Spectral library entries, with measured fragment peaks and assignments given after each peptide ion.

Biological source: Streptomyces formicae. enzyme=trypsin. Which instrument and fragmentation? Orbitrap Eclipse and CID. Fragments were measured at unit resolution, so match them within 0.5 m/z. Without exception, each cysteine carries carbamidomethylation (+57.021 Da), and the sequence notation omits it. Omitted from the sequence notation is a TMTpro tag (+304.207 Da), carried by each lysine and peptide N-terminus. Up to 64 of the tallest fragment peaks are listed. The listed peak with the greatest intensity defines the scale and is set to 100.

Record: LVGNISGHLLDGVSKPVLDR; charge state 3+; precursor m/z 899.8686
517.26 (10) b2; 541.78 (18) b8^2+; 542.31 (11); 559.78 (8) y7^2+; 598.42 (11); 598.86 (9); 599.36 (27) y5; 637.80 (51) y9^2+
638.42 (63); 639.10 (9); 655.32 (12) b10^2+; 687.72 (8); 776.50 (10); 790.54 (15) b13^2+; 799.35 (8); 801.43 (18) b5
802.54 (8) b5 M+1; 826.64 (9); 859.41 (11); 874.39 (9); 878.42 (12); 882.12 (16); 882.49 (26); 883.45 (11)
888.37 (29); 890.98 (10); 945.49 (11) b7; 949.41 (16); 957.01 (8); 1038.66 (12); 1041.62 (10); 1050.19 (13) b15^2+
1050.66 (14); 1051.11 (15); 1091.14 (11) y18^2+; 1091.66 (23); 1092.84 (9); 1117.72 (12); 1118.62 (22) y7; 1119.57 (12) y7 M+1
1120.55 (9); 1141.14 (31) y19^2+; 1148.53 (8); 1235.82 (8); 1253.73 (9); 1262.29 (14) b19^2+; 1262.77 (65); 1263.26 (50)
1269.71 (20); 1270.33 (19); 1271.09 (81); 1271.72 (75); 1272.19 (100); 1272.69 (42); 1273.10 (23); 1273.49 (14)
1274.75 (32) y9; 1275.78 (17) y9 M+1; 1389.74 (9) y10; 1390.74 (18); 1423.85 (36) b11; 1424.76 (40); 1425.79 (13); 1503.86 (14)
Assignment confidence: 0.99

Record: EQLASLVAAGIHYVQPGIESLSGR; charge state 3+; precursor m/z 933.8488
464.73 (20); 523.24 (28); 523.73 (14); 558.77 (20); 559.26 (10); 562.28 (11) b2; 594.27 (14); 611.34 (14)
622.94 (14); 721.93 (24) y13^2+; 722.55 (21); 746.49 (18) b4; 747.91 (41) b12^2+; 748.55 (78); 815.35 (14) b5-H2O; 815.75 (22)
829.43 (49); 829.91 (56) b13^2+; 830.31 (22); 830.66 (10); 833.44 (17) b5; 842.62 (13) y16^2+; 878.44 (10) y17^2+; 878.94 (31)
879.42 (54) b14^2+; 879.94 (22); 898.75 (20); 899.20 (37); 915.45 (100) y9; 916.48 (84); 943.30 (23) b15^2+; 946.50 (13) b6
1026.54 (16) y10-NH3; 1027.56 (15); 1043.51 (43) y10; 1044.46 (34) y10 M+1; 1045.59 (23); 1116.63 (17) b8; 1117.63 (11) b8 M+1; 1141.54 (10)
1142.57 (61) y11; 1143.61 (49) y11 M+1; 1144.60 (10); 1184.61 (11) b20^2+; 1187.65 (21) b9; 1188.73 (16) b9 M+1; 1244.68 (17) b10; 1245.69 (17) b10 M+1
1257.63 (28); 1305.66 (64) y12; 1306.65 (60) y12 M+1; 1307.62 (17); 1320.67 (26); 1321.12 (20); 1321.60 (13); 1322.14 (20)
1322.70 (14); 1323.21 (14); 1323.68 (11); 1357.81 (30) b11; 1358.78 (30) b11 M+1; 1442.71 (32) y13; 1443.70 (46); 1444.67 (12)
Assignment confidence: 0.99

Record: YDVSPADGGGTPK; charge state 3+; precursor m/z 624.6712
274.74 (18) y2^2+; 284.13 (3); 344.71 (11); 345.21 (3); 347.21 (4); 373.18 (5); 401.72 (15) y6-H2O^2+; 448.74 (5)
451.34 (9) y1; 459.22 (6); 459.79 (5); 467.22 (4); 477.25 (4); 508.30 (4); 526.75 (4) b7^2+; 541.38 (3)
541.74 (4); 543.30 (24) y9-H2O^2+; 543.87 (5); 547.41 (4); 548.38 (98) y2; 549.29 (13) y2 M+1; 552.28 (4) y9^2+; 552.84 (3)
556.28 (5); 579.38 (4); 583.86 (10) b9^2+; 589.71 (9); 590.76 (4); 591.41 (11); 598.41 (5); 600.32 (3)
603.56 (3); 603.98 (4); 606.73 (5); 607.26 (3); 612.74 (58) b10^2+; 615.77 (10); 616.25 (3); 618.75 (7)
648.83 (11); 649.39 (9) y3; 653.85 (6) b11-H2O^2+; 662.23 (5); 662.79 (100) b11^2+; 663.37 (57); 682.40 (10) b3; 688.42 (5) y4-H2O
691.40 (6); 741.34 (4); 745.37 (3) y5-H2O; 751.36 (3) b4-H2O; 763.40 (9) y5; 769.44 (24) b4; 770.37 (6) b4 M+1; 790.47 (4)
802.51 (5) y6-H2O; 849.42 (4); 937.44 (6) b6; 1052.53 (7) b7; 1109.49 (4) b8; 1166.56 (5) b9; 1324.63 (7) b11; 1325.49 (4) b11 M+1
Assignment confidence: 0.99